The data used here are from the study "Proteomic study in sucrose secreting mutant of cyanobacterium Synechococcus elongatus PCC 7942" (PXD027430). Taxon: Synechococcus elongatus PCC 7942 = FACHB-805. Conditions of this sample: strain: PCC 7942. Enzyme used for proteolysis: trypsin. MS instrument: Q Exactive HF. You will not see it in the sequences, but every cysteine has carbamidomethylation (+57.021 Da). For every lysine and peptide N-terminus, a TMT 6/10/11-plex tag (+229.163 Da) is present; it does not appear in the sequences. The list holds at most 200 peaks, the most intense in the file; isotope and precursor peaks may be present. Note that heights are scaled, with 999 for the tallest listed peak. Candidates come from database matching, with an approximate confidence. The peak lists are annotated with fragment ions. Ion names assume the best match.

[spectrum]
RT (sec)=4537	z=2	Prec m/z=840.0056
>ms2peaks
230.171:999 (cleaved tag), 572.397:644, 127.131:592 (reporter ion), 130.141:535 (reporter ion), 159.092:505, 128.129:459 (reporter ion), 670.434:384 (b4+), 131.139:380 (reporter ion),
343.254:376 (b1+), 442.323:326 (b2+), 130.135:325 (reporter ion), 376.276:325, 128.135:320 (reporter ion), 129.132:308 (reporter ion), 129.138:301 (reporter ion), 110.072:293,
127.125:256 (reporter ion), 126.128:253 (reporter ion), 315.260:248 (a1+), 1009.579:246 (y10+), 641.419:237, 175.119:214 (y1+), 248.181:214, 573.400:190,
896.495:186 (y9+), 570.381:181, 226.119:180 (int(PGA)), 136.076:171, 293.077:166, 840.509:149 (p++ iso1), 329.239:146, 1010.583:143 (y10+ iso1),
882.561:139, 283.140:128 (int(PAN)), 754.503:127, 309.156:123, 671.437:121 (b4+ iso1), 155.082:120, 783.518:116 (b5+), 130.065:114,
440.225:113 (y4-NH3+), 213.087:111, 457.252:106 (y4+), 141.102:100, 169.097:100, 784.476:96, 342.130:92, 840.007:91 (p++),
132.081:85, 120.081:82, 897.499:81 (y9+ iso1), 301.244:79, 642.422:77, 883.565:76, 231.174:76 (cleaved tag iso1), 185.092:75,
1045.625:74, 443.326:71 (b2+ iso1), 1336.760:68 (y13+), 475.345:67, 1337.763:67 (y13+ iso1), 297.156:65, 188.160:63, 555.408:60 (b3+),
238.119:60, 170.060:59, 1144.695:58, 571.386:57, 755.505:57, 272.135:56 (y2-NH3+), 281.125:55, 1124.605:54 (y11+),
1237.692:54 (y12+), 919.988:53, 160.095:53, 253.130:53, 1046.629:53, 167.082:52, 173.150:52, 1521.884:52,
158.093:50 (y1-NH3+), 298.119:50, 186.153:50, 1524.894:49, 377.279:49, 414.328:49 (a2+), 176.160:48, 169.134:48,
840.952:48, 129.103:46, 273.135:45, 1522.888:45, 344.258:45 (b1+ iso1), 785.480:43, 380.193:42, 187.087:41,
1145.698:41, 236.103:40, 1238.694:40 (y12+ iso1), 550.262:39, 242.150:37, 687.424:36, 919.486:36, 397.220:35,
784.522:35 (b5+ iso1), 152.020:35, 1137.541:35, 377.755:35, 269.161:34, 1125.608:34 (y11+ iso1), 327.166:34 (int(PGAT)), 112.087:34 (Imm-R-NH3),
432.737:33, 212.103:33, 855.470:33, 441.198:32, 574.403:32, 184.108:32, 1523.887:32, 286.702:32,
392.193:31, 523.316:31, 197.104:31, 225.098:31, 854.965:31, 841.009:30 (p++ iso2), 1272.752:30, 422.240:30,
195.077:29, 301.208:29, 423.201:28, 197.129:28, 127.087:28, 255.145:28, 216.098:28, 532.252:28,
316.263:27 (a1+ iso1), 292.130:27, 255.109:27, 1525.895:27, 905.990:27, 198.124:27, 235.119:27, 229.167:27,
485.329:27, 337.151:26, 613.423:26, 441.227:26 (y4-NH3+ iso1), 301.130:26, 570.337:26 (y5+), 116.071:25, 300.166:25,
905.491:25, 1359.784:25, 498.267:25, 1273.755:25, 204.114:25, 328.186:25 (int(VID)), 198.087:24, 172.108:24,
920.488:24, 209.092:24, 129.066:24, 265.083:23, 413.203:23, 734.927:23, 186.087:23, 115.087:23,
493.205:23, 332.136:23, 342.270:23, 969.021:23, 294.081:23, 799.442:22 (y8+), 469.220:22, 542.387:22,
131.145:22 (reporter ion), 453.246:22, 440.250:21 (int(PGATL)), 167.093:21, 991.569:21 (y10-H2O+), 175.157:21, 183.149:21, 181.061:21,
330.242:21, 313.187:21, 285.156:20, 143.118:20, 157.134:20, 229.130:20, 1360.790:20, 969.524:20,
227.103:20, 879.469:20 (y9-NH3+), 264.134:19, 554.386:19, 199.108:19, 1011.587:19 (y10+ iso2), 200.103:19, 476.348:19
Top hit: IVIDLPGATLPANR
Certainty: almost certain
Modified residues: only the fixed ones
Chemical formula: C73[13C]4H132N19[15N]O21
Monoisotopic mass: 1677.9980 Da
Error: -0.8 ppm
Share of listed intensity explained: 51%
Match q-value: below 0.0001
Measured neutral mass: 1677.997 Da